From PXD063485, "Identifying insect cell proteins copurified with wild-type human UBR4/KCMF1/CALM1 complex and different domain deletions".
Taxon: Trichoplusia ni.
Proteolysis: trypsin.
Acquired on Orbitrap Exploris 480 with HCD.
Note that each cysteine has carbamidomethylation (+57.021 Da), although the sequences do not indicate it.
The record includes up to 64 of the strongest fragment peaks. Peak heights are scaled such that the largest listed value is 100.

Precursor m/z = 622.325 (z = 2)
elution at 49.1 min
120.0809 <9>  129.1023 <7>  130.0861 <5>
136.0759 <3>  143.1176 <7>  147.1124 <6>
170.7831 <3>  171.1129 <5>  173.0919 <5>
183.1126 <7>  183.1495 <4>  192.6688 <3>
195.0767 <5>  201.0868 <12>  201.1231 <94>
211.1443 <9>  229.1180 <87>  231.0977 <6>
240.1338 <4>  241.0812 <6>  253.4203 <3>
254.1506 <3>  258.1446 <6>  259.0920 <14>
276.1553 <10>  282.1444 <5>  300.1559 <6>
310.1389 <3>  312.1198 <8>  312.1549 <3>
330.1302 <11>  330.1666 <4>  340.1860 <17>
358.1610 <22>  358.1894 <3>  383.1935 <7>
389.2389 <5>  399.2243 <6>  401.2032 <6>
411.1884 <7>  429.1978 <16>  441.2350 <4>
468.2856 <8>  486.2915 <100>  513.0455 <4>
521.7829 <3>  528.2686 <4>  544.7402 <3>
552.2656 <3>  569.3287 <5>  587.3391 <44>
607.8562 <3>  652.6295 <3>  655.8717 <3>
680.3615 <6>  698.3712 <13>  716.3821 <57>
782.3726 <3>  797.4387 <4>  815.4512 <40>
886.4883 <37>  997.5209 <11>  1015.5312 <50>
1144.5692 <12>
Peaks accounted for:
mz,ion
486.29,y_4
201.12,a_2
229.12,b_2
716.38,y_6
1015.53,y_9
587.34,y_5
815.45,y_7
886.49,y_8
358.16,b_3
340.19,PLE internal
429.20,b_4
259.09,EE internal
698.37,y_6-H2O
1144.57,y_10
201.09,EA internal
997.52,y_9-H2O
330.13,EEA internal
276.16,y_2
211.14,PL internal
312.12,EEA-H2O internal
468.29,y_4-H2O
129.10,y_1-H2O
411.19,b_4-H2O
143.12,AV-CO internal
258.14,y_2-H2O
399.22,y_7-H2O^2
241.08,EE-H2O internal
231.10,ET internal
300.16,EAV internal
147.11,y_1
401.20,a_4
569.33,y_5-H2O
171.11,AV internal
130.09,y_1-NH3
389.24,y_3
282.14,EAV-H2O internal
173.09,EA-CO internal
797.44,y_7-H2O
183.15,PL-CO internal
441.24,ETPL internal
528.27,b_5
330.17,a_3
Interpretation: VEEAVETPLEK (99%)
Modifications: none
Elemental formula: C54H90N12O21
Share of listed intensity explained: 90%
Bonds covered: 10 of 10
Protein's organism: Trichoplusia ni
Residues the ladder does not order: none